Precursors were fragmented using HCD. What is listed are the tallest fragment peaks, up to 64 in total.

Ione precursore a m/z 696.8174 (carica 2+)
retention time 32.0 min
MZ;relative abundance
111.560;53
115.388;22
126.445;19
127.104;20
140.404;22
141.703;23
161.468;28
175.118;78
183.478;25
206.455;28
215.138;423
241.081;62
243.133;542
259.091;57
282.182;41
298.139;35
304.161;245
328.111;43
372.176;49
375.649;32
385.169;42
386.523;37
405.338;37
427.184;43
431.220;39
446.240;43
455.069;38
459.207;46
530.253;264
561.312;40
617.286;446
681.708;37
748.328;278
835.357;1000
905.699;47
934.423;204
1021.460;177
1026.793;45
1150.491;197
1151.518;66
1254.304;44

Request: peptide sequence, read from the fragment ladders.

The precursor ion at m/z 696.8174 carries charge 2+, so its neutral mass is 1391.620 Da.

Here is the y series, read from the C-terminus and starting from water plus a proton (19.018):
y1 175.118: +156.100 = R
y2 304.161: +129.043 = E
y4 530.253: +226.092 = a gap, perhaps E + P
y5 617.286: +87.033 = S
y6 748.328: +131.042 = M
y7 835.357: +87.029 = S
y8 934.423: +99.066 = V
y9 1021.460: +87.037 = S
y10 1150.491: +129.031 = E
Last y ion to whole peptide (MH+): 242.14 = a gap, perhaps E + L/I, or K + N

The b series is read from the N-terminus and starts from a proton (1.007):
b2 243.133: +242.126 = a gap, perhaps E + L/I, or K + N
b3 372.176: +129.043 = E
b4 459.207: +87.031 = S

Combined: [gap 242.126]ESVSMS[gap 226.092]ER. These steps give only the mass of each gap.

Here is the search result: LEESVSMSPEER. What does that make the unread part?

Gap 242.126 -> LE (242.127)
Gap 226.092 -> PE (226.095)
Total: 1391.624 Da calculated, 1391.620 Da from the precursor.

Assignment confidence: secure
Fragment annotation: 175.118 y(1) | 304.161 y(2) | 530.253 y(4) | 617.286 y(5) | 748.328 y(6) | 835.357 y(7) | 934.423 y(8) | 1021.460 y(9) | 1150.491 y(10) | 243.133 b(2) | 372.176 b(3) | 459.207 b(4) | 215.138 a(2) | 241.081 EE-H2O internal | 259.091 EE internal